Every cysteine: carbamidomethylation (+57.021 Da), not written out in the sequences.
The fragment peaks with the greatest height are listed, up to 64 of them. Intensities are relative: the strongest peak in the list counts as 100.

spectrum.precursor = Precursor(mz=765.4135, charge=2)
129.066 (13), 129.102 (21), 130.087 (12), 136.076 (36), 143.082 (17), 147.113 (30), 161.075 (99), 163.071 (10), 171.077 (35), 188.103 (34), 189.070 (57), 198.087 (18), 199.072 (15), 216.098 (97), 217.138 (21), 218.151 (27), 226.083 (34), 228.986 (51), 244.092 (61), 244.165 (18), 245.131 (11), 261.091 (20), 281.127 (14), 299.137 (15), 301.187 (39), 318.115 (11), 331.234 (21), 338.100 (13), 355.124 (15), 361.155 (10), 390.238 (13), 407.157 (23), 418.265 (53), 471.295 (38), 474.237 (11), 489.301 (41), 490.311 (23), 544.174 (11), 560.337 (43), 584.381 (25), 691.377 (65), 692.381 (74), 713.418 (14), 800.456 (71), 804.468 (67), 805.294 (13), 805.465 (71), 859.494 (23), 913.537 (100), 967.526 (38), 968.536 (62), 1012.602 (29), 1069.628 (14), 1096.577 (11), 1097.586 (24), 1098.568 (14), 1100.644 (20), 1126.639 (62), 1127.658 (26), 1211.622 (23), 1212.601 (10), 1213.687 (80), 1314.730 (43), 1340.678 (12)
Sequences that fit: unassigned

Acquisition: Sample details: organism: Metallosphaera javensis; material: whole cells; treatment: none (host monoculture). The protease here was trypsin. Instrument and fragmentation method: Orbitrap Exploris 480, HCD.